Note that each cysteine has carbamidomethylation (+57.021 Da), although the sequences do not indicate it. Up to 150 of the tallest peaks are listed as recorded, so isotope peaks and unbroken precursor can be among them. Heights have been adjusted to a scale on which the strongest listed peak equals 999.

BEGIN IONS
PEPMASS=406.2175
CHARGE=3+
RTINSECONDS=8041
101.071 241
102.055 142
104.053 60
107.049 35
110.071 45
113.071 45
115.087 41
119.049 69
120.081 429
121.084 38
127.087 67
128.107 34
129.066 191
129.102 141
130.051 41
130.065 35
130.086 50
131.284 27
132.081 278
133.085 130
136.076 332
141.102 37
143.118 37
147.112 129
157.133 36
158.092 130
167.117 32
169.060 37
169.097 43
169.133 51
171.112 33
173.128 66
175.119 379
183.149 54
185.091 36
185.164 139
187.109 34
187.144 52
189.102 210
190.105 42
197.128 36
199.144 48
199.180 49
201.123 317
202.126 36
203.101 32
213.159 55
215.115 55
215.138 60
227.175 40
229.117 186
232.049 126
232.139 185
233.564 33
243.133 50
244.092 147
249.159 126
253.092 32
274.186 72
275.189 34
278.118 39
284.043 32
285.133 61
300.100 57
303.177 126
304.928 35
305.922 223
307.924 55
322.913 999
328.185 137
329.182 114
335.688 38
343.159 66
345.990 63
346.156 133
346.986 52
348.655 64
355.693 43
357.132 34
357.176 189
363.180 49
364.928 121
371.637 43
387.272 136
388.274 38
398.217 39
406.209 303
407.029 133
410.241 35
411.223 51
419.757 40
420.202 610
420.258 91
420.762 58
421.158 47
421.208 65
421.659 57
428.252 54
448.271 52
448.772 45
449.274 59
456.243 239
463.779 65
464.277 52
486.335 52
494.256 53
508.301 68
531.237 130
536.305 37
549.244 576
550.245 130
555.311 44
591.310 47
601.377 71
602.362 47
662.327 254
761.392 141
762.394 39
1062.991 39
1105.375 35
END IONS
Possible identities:
- GADLVVIEGMGR (confident, 99%)
Mods: none; Calculated mass: 1215.6282 Da; Precursor error: +2.1 ppm; Bond coverage: 10 of 11; From protein: 4'-phosphopantetheine phosphatase (PANK4, Q9NVE7); Taxon: Homo sapiens
Peaks accounted for: 175.119 y(1), 232.139 y(2), 363.180 y(3), 420.202 y(4), 549.244 y(5), 662.327 y(6), 761.392 y(7), 129.066 b(2), 244.092 b(3), 357.176 b(4), 456.243 b(5), 555.311 b(6), 158.092 y(1)-17, 215.115 y(2)-17, 346.156 y(3)-17, 531.237 y(5)-18, 101.071 a(2), 329.182 a(4), 428.252 a(5), 328.185 int. DLV, 102.055 E immonium, 104.053 M immonium, 550.245 y(5)+i, 762.394 y(7)+i

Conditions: The biological material was derived from Homo sapiens. Sample details: material: colorectal tissue, microdissected cells (FFPE); clinical group: normal mucosa. Cleavage enzyme: trypsin. Fragmentation was carried out by HCD.